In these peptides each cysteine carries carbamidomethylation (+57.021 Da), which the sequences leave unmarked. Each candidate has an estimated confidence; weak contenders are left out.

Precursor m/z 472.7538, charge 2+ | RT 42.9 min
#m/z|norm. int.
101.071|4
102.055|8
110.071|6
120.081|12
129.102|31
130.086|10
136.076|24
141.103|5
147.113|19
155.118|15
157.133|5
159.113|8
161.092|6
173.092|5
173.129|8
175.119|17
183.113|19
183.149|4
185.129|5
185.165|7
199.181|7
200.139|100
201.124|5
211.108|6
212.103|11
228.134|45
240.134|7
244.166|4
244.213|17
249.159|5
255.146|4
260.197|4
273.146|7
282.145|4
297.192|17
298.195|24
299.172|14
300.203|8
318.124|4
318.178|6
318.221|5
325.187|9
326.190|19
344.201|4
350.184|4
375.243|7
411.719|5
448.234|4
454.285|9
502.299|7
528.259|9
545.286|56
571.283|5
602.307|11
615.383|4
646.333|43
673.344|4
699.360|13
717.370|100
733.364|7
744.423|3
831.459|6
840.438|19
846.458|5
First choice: NLATPLCR
Assignment confidence: 99%
Formula: C39H69N13O12S | Monoisotopic mass: 943.4909 Da | Mass error: +2.2 ppm | Protein: Coronin (EHI_083590, C4M943) | Protein's organism: Entamoeba histolytica | Observed mass: 943.493 Da | Stretches of unproven order: N1-L2, L6-C7
Interpreted peaks: 175.119 y1 | 448.234 y3 | 545.286 y4 | 273.146 y4++ | 646.333 y5 | 717.370 y6 | 228.134 b2 | 299.172 b3 | 318.124 y2-NH3 | 528.259 y4-NH3 | 699.360 y6-H2O | 350.184 y6-H2O++ | 211.108 b2-NH3 | 282.145 b3-NH3 | 200.139 a2 | 157.133 LA-CO internal | 173.092 AT internal | 185.129 LA internal
Further peaks fit a co-eluting peptide: LSEIALNGK [z=2] - 147.113 y1 | 201.124 b2 | 318.178 y3 | 502.299 y5 | 615.383 y6 | 744.423 y7 | 831.459 y8

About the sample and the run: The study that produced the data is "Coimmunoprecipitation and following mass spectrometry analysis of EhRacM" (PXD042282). Sample organism: Entamoeba histolytica HM-1:IMSS. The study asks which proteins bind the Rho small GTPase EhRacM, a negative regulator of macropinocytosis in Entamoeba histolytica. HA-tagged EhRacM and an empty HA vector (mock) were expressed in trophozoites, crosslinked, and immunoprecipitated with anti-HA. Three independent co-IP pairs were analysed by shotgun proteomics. Sample details: strain: HM-1:IMSS; material: trophozoites; genotype: HA-EhRacM overexpression; treatment: DSP crosslinking; medium: BIS medium; extract: anti-HA co-immunoprecipitation eluate. Proteolytic enzyme: trypsin. Spectra from Orbitrap Fusion Lumos.